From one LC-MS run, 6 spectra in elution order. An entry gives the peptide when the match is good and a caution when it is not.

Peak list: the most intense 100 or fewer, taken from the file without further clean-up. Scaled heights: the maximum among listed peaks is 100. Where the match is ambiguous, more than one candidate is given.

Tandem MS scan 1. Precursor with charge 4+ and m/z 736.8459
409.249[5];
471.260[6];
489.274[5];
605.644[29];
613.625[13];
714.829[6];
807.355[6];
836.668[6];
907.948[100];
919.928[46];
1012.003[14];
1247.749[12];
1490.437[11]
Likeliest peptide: GGSTGYDNAVALPAGGRGDEEELSKENVK with an aluminium ion in place of three protons (+23.958 Da) (unlocalised)
Assignment confidence: low
Runners-up: none
Marked peaks: 489.274 -> y4 | 409.249 -> y7^2 +LSK | 807.355 -> y14^2 | 919.928 -> y17^2 +PAG | 613.625 -> y17^3 | 1012.003 -> y19^2 +AL | 471.260 -> y4-H2O

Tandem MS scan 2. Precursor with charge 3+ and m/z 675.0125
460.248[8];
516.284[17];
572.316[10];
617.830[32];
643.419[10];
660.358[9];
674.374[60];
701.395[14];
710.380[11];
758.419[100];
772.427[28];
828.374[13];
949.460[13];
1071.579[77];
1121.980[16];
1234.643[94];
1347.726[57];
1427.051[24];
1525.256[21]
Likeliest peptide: YETNPALYGELAK(cam)GQSPK
Assignment confidence: low
Runners-up: none
Marked peaks: 516.284 -> y5 | 701.395 -> y6 +K(cam) | 772.427 -> y7 +A | 1071.579 -> y10 +GEL | 1234.643 -> y11 +Y | 617.830 -> y11^2 | 1347.726 -> y12 +L | 758.419 -> y14^2 +PA

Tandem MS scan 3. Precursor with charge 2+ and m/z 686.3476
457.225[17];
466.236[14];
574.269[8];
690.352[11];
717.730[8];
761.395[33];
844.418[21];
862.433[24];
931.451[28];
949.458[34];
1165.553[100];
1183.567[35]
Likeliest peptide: KFVES(fo)AATSFSVA
Assignment confidence: very low
Runners-up: (fo)-KFVESAATSFSVA - very low
The doubt is over which residue is modified.
Marked peaks under the best match: 690.352 -> b6 | 761.395 -> b7 +A | 862.433 -> b8 +T | 949.458 -> b9 +S | 1183.567 -> b11 +FS | 844.418 -> b8-H2O | 931.451 -> b9-H2O | 466.236 -> b9-H2O^2 | 1165.553 -> b11-H2O

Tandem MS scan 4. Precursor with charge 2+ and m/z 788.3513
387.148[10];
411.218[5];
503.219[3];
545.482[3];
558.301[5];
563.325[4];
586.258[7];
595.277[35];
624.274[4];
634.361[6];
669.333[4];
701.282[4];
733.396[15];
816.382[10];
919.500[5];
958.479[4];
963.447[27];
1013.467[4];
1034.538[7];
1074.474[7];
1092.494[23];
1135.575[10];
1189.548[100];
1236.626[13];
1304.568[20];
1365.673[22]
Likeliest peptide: AAEDPEFET(fo)FYTK
Assignment confidence: high
Runners-up: none
Marked peaks: 411.218 -> y3 +YTK | 558.301 -> y4 +F | 816.382 -> y6 +ET(fo) | 963.447 -> y7 +F | 1092.494 -> y8 +E | 1189.548 -> y9 +P | 595.277 -> y9^2 | 1304.568 -> y10 +D | 387.148 -> b4 | 669.333 -> y5-H2O | 1074.474 -> y8-H2O | 503.219 -> PEFE internal

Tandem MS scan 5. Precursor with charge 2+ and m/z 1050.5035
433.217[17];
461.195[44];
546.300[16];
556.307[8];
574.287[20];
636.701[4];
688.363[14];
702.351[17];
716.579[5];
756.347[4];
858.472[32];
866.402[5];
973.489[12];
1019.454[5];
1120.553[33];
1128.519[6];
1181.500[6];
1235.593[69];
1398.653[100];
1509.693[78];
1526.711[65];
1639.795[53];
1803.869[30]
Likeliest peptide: PAEYLQYDFDGLDQNLAK
Assignment confidence: high
Runners-up: none
Marked peaks: 688.363 -> y6 | 858.472 -> y8 +GL | 973.489 -> y9 +D | 1120.553 -> y10 +F | 1235.593 -> y11 +D | 1398.653 -> y12 +Y | 1526.711 -> y13 +Q | 1639.795 -> y14 +L | 461.195 -> b4 | 574.287 -> b5 +L | 702.351 -> b6 +Q | 556.307 -> y5-NH3 | 1509.693 -> y13-NH3

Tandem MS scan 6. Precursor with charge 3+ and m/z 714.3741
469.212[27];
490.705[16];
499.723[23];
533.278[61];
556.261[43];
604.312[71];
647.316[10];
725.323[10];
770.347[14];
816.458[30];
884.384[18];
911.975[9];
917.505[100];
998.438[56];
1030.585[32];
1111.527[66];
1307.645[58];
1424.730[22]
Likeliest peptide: H(ox)LSDPFGNNLLTVIAGTAER
Assignment confidence: moderate
Runners-up: HLSDP(ox)FGNNLLTVIAGTAER - very low
The doubt is over which residue is modified.
Marked peaks under the best match: 533.278 -> y5 | 604.312 -> y6 +A | 816.458 -> y8 +VI | 917.505 -> y9 +T | 1030.585 -> y10 +L | 469.212 -> b4 | 770.347 -> b7 +PFG | 884.384 -> b8 +N | 998.438 -> b9 +N | 499.723 -> b9^2 | 1111.527 -> b10 +L | 556.261 -> b10^2 | 1424.730 -> b13 +LTV | 1307.645 -> b12-H2O

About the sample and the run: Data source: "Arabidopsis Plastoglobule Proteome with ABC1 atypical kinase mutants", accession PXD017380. Sample species: Arabidopsis thaliana. The sample: strain: Col-0; time: 2.5 weeks growth; medium: soil, 16 hour photoperiod. Proteins were proteolysed with trypsin. Mass spectrometer: Q Exactive.